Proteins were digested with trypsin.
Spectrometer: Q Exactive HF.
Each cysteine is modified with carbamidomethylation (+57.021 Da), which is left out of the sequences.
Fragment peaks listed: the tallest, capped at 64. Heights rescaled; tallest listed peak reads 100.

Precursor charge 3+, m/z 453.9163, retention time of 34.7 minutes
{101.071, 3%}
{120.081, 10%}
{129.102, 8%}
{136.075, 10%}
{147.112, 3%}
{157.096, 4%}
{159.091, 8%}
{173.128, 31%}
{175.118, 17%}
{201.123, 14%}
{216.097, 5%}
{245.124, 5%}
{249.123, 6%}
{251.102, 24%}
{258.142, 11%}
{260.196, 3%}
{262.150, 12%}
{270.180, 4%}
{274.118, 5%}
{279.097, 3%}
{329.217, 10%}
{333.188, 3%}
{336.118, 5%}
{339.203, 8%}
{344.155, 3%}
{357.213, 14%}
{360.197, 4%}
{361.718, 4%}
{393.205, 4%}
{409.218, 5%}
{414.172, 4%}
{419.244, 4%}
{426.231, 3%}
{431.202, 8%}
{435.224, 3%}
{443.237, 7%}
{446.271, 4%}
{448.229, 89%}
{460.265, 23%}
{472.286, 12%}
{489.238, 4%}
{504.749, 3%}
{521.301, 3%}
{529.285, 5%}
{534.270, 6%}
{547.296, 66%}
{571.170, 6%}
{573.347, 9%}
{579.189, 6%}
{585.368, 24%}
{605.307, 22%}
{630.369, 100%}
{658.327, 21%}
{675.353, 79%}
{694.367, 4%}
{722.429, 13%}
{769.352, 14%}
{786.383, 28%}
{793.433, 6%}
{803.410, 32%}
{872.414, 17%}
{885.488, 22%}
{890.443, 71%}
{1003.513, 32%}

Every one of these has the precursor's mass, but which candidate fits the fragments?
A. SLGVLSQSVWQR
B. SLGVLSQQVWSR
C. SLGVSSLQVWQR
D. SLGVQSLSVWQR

Option B. How many b and y ions does each candidate match? 8 for A, 10 for B, 5 for C and 6 for D.

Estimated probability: 99%
Annotated peaks: y1 175.118, y2 262.150, y3 448.229, y4 547.296, y5 675.353, y6 803.410, y7 890.443, b2 201.123, b3 258.142, b4 357.213, y2-NH3 245.124, y3-NH3 431.202, y4-H2O 529.285, y5-NH3 658.327, y6-NH3 786.383, y6-H2O^2+ 393.205, b4-H2O 339.203, a2 173.128, a4 329.217, internal GV-CO 129.102, internal GV 157.096, internal SQ 216.097, internal LGV 270.180, internal WS 274.118, internal SQQ 344.155, Imm-Q 101.071, Imm-W 159.091
Likely co-fragmented peptide: FEVVYHLLSPR [z=3] - y4 472.286, y5 585.368, y6 722.429, y7 885.488